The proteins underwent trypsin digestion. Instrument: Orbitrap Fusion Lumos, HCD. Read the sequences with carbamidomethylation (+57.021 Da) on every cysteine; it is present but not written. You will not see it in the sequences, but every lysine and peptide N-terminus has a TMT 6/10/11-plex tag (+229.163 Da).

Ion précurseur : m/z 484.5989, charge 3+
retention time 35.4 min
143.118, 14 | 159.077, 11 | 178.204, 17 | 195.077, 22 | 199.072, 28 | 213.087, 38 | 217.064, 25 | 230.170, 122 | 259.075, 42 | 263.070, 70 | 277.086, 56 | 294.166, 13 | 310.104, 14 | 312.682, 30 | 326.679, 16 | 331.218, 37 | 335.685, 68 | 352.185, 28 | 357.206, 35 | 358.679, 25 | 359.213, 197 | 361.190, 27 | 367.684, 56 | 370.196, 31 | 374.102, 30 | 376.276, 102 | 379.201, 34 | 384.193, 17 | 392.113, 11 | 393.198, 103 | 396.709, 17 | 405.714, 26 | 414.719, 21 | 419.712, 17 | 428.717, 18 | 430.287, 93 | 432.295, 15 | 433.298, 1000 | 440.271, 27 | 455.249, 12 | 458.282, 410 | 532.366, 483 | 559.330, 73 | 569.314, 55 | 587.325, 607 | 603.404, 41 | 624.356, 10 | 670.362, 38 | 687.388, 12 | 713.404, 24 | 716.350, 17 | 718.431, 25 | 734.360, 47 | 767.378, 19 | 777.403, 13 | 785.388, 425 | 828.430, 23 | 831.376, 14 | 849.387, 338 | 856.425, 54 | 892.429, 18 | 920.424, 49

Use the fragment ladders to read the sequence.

The precursor ion (m/z 484.5989, charge 3+) has a neutral mass of 1450.775 Da.

We read the y series from the C-terminus, starting from water plus a proton (19.018):
y1 376.276: +357.258 = K(+229.16)
y2 433.298: +57.022 = G
y3 532.366: +99.068 = V
y4 603.404: +71.038 = A
y5 718.431: +115.027 = D
Going from the last y ion to the whole peptide (MH+): 733.35 = a gap that this step does not resolve

Stepping through the b ions from the N-terminus, beginning from a proton (1.007):
b1 359.213: +358.206 = E with the terminal +229.16
b2 458.282: +99.069 = V
b3 587.325: +129.043 = E
b4 734.360: +147.035 = M(+15.99)
b5 849.387: +115.027 = D
b6 920.424: +71.037 = A
What is left from the last b ion to MH+ less water: 513.35 = a gap consistent with K(+229.16) + R

The peptide assignment is EVEM(ox)DAVGK, for which the calculated mass is 1450.774 Da.

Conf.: very strong, 99%
Assigned peaks: 230.17 tag ion; 259.08 internal EM(ox)-H2O; 263.07 internal M(ox)D; 277.09 internal EM(ox); 331.22 a1; 359.21 b1; 374.10 internal EM(ox)D-H2O; 376.28 y1; 392.11 internal EM(ox)D; 430.29 a2; 433.30 y2; 440.27 b2-H2O; 458.28 b2; 532.37 y3; 559.33 a3; 569.31 b3-H2O; 587.33 b3; 603.40 y4; 670.36 b4-CH4SO; 716.35 b4-H2O; 718.43 y5; 734.36 b4; 785.39 b5-CH4SO; 831.38 b5-H2O; 849.39 b5; 856.43 b6-CH4SO; 892.43 a6; 920.42 b6